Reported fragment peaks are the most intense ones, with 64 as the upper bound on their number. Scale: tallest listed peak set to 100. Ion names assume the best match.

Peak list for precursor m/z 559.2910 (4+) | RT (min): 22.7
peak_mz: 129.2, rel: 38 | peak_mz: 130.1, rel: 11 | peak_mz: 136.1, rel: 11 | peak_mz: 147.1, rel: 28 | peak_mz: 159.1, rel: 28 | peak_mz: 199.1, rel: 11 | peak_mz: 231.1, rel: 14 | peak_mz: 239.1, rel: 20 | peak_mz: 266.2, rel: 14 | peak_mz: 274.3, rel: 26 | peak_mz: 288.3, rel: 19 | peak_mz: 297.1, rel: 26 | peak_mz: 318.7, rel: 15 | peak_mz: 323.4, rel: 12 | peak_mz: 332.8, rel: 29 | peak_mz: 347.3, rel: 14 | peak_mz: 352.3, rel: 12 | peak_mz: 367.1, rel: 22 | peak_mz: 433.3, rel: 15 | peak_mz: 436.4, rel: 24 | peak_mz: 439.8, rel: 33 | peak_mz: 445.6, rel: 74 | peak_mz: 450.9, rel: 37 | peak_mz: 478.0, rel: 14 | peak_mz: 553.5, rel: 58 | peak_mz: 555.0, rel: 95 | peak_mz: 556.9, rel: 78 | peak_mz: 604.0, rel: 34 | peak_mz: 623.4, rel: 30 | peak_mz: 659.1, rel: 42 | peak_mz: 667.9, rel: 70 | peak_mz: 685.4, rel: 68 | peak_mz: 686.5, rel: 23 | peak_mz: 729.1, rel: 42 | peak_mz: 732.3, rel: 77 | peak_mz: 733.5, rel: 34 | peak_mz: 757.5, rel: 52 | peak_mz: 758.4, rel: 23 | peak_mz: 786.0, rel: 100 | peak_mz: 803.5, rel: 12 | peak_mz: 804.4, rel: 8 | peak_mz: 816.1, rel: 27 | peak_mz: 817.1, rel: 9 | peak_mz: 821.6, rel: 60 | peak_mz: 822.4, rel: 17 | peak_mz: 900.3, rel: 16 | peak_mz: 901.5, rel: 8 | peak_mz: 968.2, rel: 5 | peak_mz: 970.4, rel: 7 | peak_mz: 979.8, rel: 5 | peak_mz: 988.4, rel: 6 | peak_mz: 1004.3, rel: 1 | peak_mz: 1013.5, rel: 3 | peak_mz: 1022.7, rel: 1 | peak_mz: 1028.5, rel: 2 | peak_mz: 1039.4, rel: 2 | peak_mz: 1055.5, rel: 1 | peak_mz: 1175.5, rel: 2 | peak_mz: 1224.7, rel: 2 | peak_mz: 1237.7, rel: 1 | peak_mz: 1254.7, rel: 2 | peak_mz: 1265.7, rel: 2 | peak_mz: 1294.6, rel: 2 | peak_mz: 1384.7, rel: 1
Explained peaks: 129.2 y1-H2O; 147.1 y1; 159.1 imm W; 266.2 b2; 297.1 b5^2+; 332.8 b6^2+; 347.3 y3; 367.1 b3; 433.3 b9^2+; 445.6 b13^3+; 450.9 y9^2+; 478.0 b14^3+; 555.0 precursor-H2O^4+; 604.0 b12^2+; 623.4 y19^3+; 659.1 b20^3+ or b13-H2O^2+; 667.9 b13^2+; 685.4 y13^2+; 729.1 y14^2+; 732.3 y7; 733.5 y7 13C; 757.5 y15^2+; 786.0 y16^2+; 803.5 y8; 816.1 b17^2+; 821.6 y17^2+; 900.3 y9; 901.5 y9 13C; 979.8 b20-NH3^2+; 988.4 b20^2+; 1028.5 y10
What it could be:
1. KHTPEAGGSGQRQPAGAWASIK, secure
Molecular formula: C96H152N32O30
Calculated mass: 2233.1352 Da
Bonds covered: 15 of 21
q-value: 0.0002
From protein: A-kinase anchor protein 5 (Akap5, D3YVF0)
Residues: 60-81
Organism: Mus musculus
Neutral mass: 2233.135 Da
Stretches of unproven order: K1-H2, P4-E5, G10-R12, G16-A17, W18-A19

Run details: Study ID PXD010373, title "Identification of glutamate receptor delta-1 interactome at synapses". Species of origin: Mus musculus. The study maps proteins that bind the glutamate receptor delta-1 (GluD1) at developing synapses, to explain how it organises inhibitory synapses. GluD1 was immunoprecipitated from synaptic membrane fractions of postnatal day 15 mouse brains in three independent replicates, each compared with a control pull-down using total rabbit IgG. Sample details: strain: Swiss; material: brain synaptic membrane fraction; time: postnatal day 15; extract: immunoprecipitation, on-bead tryptic digest. Digestion of the proteins employed trypsin. The mass spectrometer used was Orbitrap Fusion Lumos, with HCD as the fragmentation method. Expect fragment mass errors of up to 0.5 m/z.